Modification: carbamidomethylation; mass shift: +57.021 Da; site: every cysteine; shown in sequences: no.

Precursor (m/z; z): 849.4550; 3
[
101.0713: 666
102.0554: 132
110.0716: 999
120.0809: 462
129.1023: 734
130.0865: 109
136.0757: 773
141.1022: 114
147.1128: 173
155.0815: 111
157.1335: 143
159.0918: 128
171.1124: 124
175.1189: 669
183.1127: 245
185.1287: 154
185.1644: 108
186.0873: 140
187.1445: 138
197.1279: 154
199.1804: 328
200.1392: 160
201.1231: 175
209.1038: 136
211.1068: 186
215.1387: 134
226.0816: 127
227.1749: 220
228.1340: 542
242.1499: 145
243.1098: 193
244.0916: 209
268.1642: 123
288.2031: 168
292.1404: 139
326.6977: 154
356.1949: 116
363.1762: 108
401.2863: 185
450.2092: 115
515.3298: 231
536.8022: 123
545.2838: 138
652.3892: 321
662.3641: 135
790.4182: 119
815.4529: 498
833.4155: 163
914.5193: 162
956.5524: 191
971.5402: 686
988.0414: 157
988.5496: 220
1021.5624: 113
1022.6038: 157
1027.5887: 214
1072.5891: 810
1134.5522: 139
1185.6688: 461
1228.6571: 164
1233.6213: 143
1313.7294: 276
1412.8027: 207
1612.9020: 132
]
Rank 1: LNQDTPGHASIVQLTGVYHNLLR
Conf.: 99%
Mods: none
Theoretical neutral mass: 2545.3401 Da
Precursor mass error: +1.2 ppm
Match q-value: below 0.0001
Source protein: PKHD-type hydroxylase BB1978 (BB1978, P0A3X3)
Taxon: Bordetella bronchiseptica
Stretches of unproven order: L1-N2, D4-T5, P6-A9, S10-I11
Annotation:
mz,ion
110.07,imm(H)
1072.59,y9
136.08,imm(Y)
971.54,y8
175.12,y1
101.07,imm(Q)
228.13,b2
815.45,y6
1185.67,y10
199.18,int. LL-CO
652.39,y5
1313.73,y11
183.11,int. SI-H2O
515.33,y4
227.17,int. LL
988.55,y18^2 isotope
244.09,int. QD
1412.80,y12
243.11,int. NQ
211.11,b2-NH3
401.29,y3
201.12,int. SI
288.20,y2
914.52,y7
200.14,a2
988.04,y18^2
197.13,int. LT-H2O
326.70,y5^2
242.15,int. QL
1233.62,b12
1134.55,b11
292.14,int. PGH
187.14,int. LT-CO
209.10,int. HA
215.14,int. LT
1612.90,y14
536.80,y9^2
356.19,b3
450.21,int. PGHAS
155.08,int. PG
363.18,int. PGHA

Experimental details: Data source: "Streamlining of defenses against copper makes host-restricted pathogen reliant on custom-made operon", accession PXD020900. The sample was taken from Bordetella bronchiseptica. Conditions of this sample: material: cells; medium: Stainer-Scholte medium. Proteolytic enzyme: trypsin. Source instrument: Q Exactive.